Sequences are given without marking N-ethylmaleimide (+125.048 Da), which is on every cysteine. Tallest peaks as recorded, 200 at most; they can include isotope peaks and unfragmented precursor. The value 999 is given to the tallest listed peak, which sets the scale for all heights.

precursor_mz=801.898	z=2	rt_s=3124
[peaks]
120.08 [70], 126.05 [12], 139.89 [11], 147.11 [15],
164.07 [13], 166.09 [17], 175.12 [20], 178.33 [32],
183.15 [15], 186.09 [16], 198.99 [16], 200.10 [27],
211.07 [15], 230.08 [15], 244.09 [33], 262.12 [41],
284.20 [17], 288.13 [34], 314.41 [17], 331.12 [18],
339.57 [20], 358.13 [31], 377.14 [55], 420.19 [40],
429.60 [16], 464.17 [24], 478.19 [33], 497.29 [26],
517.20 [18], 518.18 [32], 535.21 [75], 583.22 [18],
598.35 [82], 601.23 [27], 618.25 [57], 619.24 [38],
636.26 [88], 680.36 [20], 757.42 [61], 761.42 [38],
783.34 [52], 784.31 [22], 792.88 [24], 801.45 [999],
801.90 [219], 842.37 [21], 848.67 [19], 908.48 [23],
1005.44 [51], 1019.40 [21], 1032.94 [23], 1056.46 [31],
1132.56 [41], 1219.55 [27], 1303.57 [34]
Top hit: DQNISHFYPPGSLK
Reliability: near certain
Theoretical neutral mass: 1601.7838 Da
Explained intensity: 23%
Cleavages seen: 7 of 13
Interpreted peaks:
  120.08 Imm-F
  147.11 y(1)
  244.09 b(2)
  358.13 b(3)
  598.35 y(6)
  680.36 y(12)²⁺
  761.42 y(7)
  792.88 precursor-H2O²⁺
  801.90 precursor²⁺
  842.37 b(7)
  908.48 y(8)
  1005.44 b(8)
  1132.56 y(10)

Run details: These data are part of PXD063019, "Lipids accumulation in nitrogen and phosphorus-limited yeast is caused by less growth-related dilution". Species in the dataset: Yarrowia lipolytica and Rhodotorula toruloides. Experimental condition: strain: IFO0880; material: cells; method: label-free data-dependent acquisition, Orbitrap Fusion Lumos. The sample was digested using trypsin. MS2 fragmentation method: HCD.